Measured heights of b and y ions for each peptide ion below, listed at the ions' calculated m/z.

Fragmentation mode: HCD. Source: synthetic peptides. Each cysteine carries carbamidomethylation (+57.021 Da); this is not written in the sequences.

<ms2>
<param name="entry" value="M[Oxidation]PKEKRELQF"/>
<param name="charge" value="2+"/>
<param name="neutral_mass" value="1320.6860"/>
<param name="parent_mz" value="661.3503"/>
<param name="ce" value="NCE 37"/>
<Mz>294.145 539.306 587.833 692.373 820.468 949.510 1077.605 1174.658</Mz>
<ab>128 158 408 248 618 999 685 275</ab>
<annotation>"y2" "y8++" "y9++" "y5" "y6" "y7" "y8" "y9"</annotation>
</ms2>

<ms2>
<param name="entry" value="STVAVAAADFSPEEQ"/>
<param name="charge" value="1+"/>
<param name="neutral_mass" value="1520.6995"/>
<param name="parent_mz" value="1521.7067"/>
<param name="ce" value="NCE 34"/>
<Mz>147.076 189.087 276.119 288.155 359.193 405.162 458.261 502.214 529.298 589.246 600.335 671.372 786.399</Mz>
<ab>86 29 157 196 555 34 255 999 155 211 160 61 50</ab>
<annotation>"y1" "b2" "y2" "b3" "b4" "y3" "b5" "y4" "b6" "y5" "b7" "b8" "b9"</annotation>
</ms2>

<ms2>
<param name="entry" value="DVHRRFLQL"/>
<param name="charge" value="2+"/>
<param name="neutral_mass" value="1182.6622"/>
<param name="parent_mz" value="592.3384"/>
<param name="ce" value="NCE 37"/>
<Mz>132.102 215.103 260.160 332.686 352.162 406.220 462.762 485.291 526.791 534.825 676.414</Mz>
<ab>118 59 124 168 124 87 277 147 198 999 165</ab>
<annotation>"y1" "b2" "y2" "b5++" "b3" "b6++" "b7++" "y7++" "b8++" "y8++" "y5"</annotation>
</ms2>

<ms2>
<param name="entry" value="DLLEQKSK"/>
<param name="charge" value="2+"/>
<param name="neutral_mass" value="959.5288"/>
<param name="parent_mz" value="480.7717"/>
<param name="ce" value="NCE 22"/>
<Mz>147.113 229.118 234.145 342.202 362.240 366.716 423.258 490.298 599.304 619.341 727.398 732.425 814.430</Mz>
<ab>157 637 133 180 41 575 468 279 23 738 18 999 106</ab>
<annotation>"y1" "b2" "y2" "b3" "y3" "y6++" "y7++" "y4" "b5" "y5" "b6" "y6" "b7"</annotation>
</ms2>

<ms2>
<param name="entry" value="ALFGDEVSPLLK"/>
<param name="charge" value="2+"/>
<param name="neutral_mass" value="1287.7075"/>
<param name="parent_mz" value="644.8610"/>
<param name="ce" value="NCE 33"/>
<Mz>147.113 185.128 260.197 332.197 373.281 389.218 470.334 504.245 552.800 557.366 609.342 633.288 656.434 785.477 900.504 957.525 1104.594</Mz>
<ab>138 442 278 62 41 24 773 22 81 590 17 22 321 231 284 999 587</ab>
<annotation>"y1" "b2" "y2" "b3" "y3" "b4" "y4" "b5" "y10++" "y5" "y11++" "b6" "y6" "y7" "y8" "y9" "y10"</annotation>
</ms2>

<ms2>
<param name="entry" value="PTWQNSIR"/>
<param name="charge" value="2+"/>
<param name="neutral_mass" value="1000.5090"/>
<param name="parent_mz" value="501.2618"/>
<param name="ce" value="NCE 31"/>
<Mz>175.119 199.108 288.203 375.235 385.187 402.212 452.735 489.278 513.246 617.337 627.289 803.416 904.464</Mz>
<ab>190 402 38 82 102 137 38 291 45 510 34 999 753</ab>
<annotation>"y1" "b2" "y2" "y3" "b3" "y6++" "y7++" "y4" "b4" "y5" "b5" "y6" "y7"</annotation>
</ms2>

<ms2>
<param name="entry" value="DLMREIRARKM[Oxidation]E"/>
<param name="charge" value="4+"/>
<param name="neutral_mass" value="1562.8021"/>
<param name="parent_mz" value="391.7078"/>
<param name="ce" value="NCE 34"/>
<Mz>148.060 229.118 258.634 295.096 307.176 325.668 350.190 402.224 423.912 445.904 457.747 460.261 472.924 483.599 516.260 524.782 571.317 645.302</Mz>
<ab>210 122 7 18 539 7 26 85 246 999 25 169 96 287 92 25 17 155</ab>
<annotation>"y1" "b2" "b4++" "y2" "y7+++" "y5++" "y8+++" "y9+++" "b10+++" "y10+++" "b7++" "y7++" "b11+++" "y11+++" "b4" "y8++" "b9++" "b5"</annotation>
</ms2>

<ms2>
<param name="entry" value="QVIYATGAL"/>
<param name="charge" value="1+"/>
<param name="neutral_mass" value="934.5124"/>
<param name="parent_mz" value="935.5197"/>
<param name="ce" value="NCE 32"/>
<Mz>132.102 203.139 228.134 260.160 341.218 361.208 432.245 504.282 575.319 595.309 676.366 708.393 733.388 804.425</Mz>
<ab>34 83 999 45 888 181 63 259 138 89 46 20 55 57</ab>
<annotation>"y1" "y2" "b2" "y3" "b3" "y4" "y5" "b4" "b5" "y6" "b6" "y7" "b7" "b8"</annotation>
</ms2>

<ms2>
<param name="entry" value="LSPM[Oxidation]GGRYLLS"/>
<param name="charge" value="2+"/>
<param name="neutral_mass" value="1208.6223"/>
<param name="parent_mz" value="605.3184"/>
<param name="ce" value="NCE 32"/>
<Mz>106.050 201.123 219.134 439.713 445.212 456.734 496.255 505.260 548.776 651.382 708.404 715.356 765.425 878.419 912.461 991.503 1009.514 1096.546</Mz>
<ab>31 52 52 33 4 15 80 999 28 5 24 5 314 28 175 37 108 13</ab>
<annotation>"y1" "b2" "y2" "b8++" "b4" "y8++" "b9++" "y9++" "y10++" "y5" "y6" "b7" "y7" "b8" "y8" "b9" "y9" "y10"</annotation>
</ms2>

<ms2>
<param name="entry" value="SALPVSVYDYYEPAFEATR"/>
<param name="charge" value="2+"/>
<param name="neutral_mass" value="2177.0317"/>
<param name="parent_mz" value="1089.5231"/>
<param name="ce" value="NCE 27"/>
<Mz>159.076 175.119 272.160 276.167 347.204 369.213 468.282 476.246 555.314 623.315 654.382 694.352 791.405 817.445 920.447 932.472 953.947 1010.489 1083.510 1095.536 1246.574 1361.601 1387.642 1524.664 1623.733 1710.765 1809.833 1906.886</Mz>
<ab>85 52 153 43 120 160 150 124 112 83 127 24 999 72 450 37 676 105 484 34 396 477 37 878 184 260 30 66</ab>
<annotation>"b2" "y1" "b3" "y2" "y3" "b4" "b5" "y4" "b6" "y5" "b7" "y6" "y7" "b8" "y8" "b9" "y16++" "y17++" "y9" "b10" "y10" "y11" "b12" "y12" "y13" "y14" "y15" "y16"</annotation>
</ms2>

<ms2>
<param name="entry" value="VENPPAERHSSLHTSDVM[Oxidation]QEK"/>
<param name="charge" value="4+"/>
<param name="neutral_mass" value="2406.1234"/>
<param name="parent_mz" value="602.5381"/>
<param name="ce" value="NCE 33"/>
<Mz>147.113 229.118 343.161 545.745 602.287 602.789 650.318 656.646 688.997 689.319 727.011 765.345 770.026 852.377 953.424 984.466 1032.992</Mz>
<ab>130 379 72 121 999 807 120 264 586 609 286 95 58 102 140 124 49</ab>
<annotation>"y1" "b2" "b3" "y9++" "y10++" "b11++" "y5" "y17+++" "y18+++" "y12++" "y19+++" "y6" "y20+++" "y7" "y8" "y17++" "y18++"</annotation>
</ms2>

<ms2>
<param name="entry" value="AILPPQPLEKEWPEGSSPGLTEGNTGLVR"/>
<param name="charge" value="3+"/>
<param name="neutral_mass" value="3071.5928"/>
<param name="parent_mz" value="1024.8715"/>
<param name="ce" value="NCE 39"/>
<Mz>175.119 185.128 274.187 298.213 387.271 444.293 545.341 607.330 659.383 716.405 845.448 946.495 1059.579 1116.601 1213.654 1216.694 1300.686 1387.718 1444.739 1444.743 1573.782 1670.834</Mz>
<ab>657 888 97 108 48 151 118 140 104 894 458 798 200 344 999 58 229 103 239 239 61 299</ab>
<annotation>"y1" "b2" "y2" "b3" "y3" "y4" "y5" "y12++" "y6" "y7" "y8" "y9" "y10" "y11" "y12" "b11" "y13" "y14" "y15" "y27++" "y16" "y17"</annotation>
</ms2>